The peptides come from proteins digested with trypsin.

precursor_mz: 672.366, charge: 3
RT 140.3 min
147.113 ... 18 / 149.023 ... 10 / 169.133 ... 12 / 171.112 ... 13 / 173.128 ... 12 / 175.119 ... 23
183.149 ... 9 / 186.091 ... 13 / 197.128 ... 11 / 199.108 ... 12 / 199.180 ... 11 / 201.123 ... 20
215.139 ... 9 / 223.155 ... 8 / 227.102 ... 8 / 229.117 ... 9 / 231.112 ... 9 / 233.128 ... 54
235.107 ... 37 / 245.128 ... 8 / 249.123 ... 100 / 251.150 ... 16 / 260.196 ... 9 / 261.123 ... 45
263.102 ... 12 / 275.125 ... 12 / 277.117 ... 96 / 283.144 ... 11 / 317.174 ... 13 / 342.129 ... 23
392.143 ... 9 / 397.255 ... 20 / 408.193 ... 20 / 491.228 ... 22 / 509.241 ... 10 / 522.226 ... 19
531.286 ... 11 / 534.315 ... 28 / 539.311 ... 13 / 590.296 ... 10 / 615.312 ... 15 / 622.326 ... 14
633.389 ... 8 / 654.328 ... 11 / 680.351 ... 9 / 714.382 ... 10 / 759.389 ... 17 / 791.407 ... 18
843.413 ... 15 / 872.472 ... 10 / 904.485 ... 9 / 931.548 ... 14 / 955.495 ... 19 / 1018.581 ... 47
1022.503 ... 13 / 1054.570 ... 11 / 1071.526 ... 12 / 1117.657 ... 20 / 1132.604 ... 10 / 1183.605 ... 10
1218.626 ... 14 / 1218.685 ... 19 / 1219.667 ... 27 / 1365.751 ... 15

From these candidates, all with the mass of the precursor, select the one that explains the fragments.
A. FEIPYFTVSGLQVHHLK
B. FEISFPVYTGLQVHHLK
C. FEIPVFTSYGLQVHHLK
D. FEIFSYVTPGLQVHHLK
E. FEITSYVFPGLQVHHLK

Select A (FEIPYFTVSGLQVHHLK). How many b and y ions match? 11 for A, 7 for B, 7 for C, 7 for D and 7 for E.

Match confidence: 0.99
Peak identities: 147.113 is y1, 249.123 is a2, 260.196 is y2, 277.117 is b2, 397.255 is y3, 408.193 is internal PYF, 509.241 is internal PYFT, 534.315 is y4, 633.389 is y5, 931.548 is y8, 1018.581 is y9, 1117.657 is y10, 1218.685 is y11, 1365.751 is y12